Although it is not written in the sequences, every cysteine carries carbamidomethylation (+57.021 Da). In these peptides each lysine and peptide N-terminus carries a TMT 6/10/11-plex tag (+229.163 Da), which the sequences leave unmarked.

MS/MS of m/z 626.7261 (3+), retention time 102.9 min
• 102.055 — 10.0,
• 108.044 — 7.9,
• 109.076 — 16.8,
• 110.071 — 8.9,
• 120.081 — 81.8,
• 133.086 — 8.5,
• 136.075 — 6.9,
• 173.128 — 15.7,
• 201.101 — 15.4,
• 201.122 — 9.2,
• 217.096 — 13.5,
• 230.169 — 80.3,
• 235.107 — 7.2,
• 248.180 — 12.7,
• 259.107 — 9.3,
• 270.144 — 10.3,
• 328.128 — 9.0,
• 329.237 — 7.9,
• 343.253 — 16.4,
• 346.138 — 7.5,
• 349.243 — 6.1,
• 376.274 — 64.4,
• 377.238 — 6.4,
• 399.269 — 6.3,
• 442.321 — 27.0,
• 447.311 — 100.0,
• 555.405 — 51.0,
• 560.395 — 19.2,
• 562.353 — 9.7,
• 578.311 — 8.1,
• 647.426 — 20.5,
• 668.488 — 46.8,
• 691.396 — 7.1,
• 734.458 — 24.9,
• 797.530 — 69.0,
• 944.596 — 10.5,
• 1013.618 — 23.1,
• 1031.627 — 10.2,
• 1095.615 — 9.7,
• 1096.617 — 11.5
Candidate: IVLLEFSLSSLAK (99%)
Mods: only the fixed ones; Calculated monoisotopic mass: 1877.1643 Da; Mass error: -4.2 ppm; Explained intensity: 79%; Backbone bonds with an ion: 12 of 12; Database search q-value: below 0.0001; Precursor neutral mass: 1877.156 Da
Ion assignments: imm E = 102.055 | imm F = 120.081 | int. SL-CO = 173.128 | int. SL = 201.122 | int. FS-H2O = 217.096 | tag ion = 230.169 | int. FS = 235.107 | b(1) = 343.253 | y(1) = 376.274 | b(2) = 442.321 | y(2) = 447.311 | b(3) = 555.405 | y(3) = 560.395 | y(4) = 647.426 | b(4) = 668.488 | y(5) = 734.458 | b(5) = 797.530 | b(6) = 944.596 | b(7)-H2O = 1013.618 | b(7) = 1031.627

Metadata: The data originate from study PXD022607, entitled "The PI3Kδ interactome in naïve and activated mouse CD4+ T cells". Source species: Mus musculus. Recorded for this sample: material: CD4+ T cell blasts; extract: streptavidin affinity purification; mixed: p110δ-AviTag vs control pull-down, unstimulated vs TCR-stimulated. The digest was prepared with trypsin. Fragmentation: HCD; instrument: Q Exactive Plus.